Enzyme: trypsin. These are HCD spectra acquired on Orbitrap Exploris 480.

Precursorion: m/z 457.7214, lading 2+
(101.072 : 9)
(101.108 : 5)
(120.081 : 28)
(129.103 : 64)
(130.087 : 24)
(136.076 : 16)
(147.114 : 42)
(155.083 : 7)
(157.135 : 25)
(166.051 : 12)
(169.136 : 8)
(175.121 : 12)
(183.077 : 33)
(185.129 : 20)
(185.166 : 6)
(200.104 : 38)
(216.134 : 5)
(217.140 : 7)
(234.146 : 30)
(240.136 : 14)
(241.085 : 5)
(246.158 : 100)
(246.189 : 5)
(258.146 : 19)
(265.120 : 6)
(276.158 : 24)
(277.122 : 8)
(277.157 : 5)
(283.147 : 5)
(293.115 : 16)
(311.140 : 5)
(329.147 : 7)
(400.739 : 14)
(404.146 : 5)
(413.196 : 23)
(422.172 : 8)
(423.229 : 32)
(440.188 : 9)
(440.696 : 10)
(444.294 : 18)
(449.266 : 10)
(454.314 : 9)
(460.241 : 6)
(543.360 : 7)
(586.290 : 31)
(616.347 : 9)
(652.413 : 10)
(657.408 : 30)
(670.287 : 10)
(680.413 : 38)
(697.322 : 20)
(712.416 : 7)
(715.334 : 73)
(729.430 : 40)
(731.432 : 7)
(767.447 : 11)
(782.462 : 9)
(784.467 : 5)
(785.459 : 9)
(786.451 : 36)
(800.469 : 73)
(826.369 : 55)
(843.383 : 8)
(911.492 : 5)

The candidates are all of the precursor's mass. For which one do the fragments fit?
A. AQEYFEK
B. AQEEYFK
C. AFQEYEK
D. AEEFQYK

Answer: A

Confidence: near certain
Labelled peaks:
m/z 101.072: immonium Q
m/z 101.108: immonium K
m/z 120.081: immonium F
m/z 129.103: y1-H2O
m/z 130.087: y1-NH3
m/z 136.076: immonium Y
m/z 147.114: y1
m/z 183.077: b2-NH3
m/z 200.104: b2
m/z 258.146: y2-H2O
m/z 276.158: y2
m/z 311.140: b3-H2O
m/z 329.147: b3
m/z 413.196: y6-H2O 2+
m/z 423.229: y3
m/z 586.290: y4
m/z 697.322: y5-H2O
m/z 715.334: y5
m/z 826.369: y6-NH3
m/z 843.383: y6